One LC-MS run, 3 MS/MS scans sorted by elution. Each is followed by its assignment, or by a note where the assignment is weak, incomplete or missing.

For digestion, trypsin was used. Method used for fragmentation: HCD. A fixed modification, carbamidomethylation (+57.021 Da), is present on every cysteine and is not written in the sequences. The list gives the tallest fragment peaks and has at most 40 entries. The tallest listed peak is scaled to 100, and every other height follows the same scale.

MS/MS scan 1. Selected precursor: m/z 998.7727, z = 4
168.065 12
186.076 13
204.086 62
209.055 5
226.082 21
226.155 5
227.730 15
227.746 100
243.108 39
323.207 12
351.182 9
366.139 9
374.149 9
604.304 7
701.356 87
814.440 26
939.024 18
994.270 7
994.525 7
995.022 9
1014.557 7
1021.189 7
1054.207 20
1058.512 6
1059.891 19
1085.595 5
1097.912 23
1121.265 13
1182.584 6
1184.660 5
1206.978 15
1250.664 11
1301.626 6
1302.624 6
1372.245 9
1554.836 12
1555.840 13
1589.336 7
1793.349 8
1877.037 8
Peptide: NQMGSLAIPNSHPAINENVQPPKPSSVVATVLPGPSSTR (confidence 90%)
Elemental formula: C172H283N51O56S
Calculated monoisotopic mass: 3991.0585 Da
Error: +0.8 ppm
Cleavages seen: 12 of 38
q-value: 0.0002
Stretches of unproven order: N1-Q2, G4-L6, A7-I8, P9-Q20, P21-K23, P24-V27, T30-V31, G34-R39
Fragment assignments: 226.08 b2-17, 226.16 int(PK), 243.11 b2, 323.21 int(PPK), 351.18 y7^2, 374.15 b3, 604.30 y6, 701.36 y7, 814.44 y8, 939.02 y19^2, 994.27 precursor-18^4, 994.53 precursor-18^4 M+1, 1014.56 y10, 1058.51 b20^2, 1059.89 y31^3, 1085.60 y11, 1097.91 b32^3, 1121.27 y33^3, 1184.66 y12, 1206.98 y36^3, 1250.66 y37^3, 1554.84 y16, 1555.84 y16 M+1, 1589.34 y31^2, 1877.04 y19

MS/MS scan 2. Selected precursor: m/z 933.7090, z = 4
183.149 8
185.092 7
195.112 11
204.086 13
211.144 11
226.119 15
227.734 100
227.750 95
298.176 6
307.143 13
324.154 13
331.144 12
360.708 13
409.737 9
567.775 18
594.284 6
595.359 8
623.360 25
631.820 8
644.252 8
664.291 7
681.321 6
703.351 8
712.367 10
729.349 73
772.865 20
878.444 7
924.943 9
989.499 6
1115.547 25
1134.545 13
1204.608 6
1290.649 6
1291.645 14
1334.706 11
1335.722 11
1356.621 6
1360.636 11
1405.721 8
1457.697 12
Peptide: APMPLLPPPPPPEPQSSEDPISPPEPQDLSSSICK (confidence 90%)
Elemental formula: C165H259N39O55S2
Calculated monoisotopic mass: 3730.8110 Da
Error: -1.1 ppm
Cleavages seen: 9 of 34
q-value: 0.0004
Stretches of unproven order: A1-L6, P7-E13, P14-I21, P24-E25, P26-L29, S31-I33, C34-K35
Fragment assignments: 298.18 int(PIS), 307.14 y2, 324.15 int(PPE), 567.78 y10^2, 594.28 y5, 595.36 a6, 623.36 b6, 644.25 int(PQSSED), 664.29 y6-17, 681.32 y6, 729.35 y13^2, 772.87 y14^2, 1134.55 y10, 1334.71 b13, 1360.64 y12, 1457.70 y13

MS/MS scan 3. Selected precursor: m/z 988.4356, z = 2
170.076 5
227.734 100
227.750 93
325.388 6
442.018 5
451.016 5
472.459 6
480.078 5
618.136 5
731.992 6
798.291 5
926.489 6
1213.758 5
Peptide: GYCSEPNNQPPTLCGPGK (confidence 55%)
Fragment assignments: 926.49 y9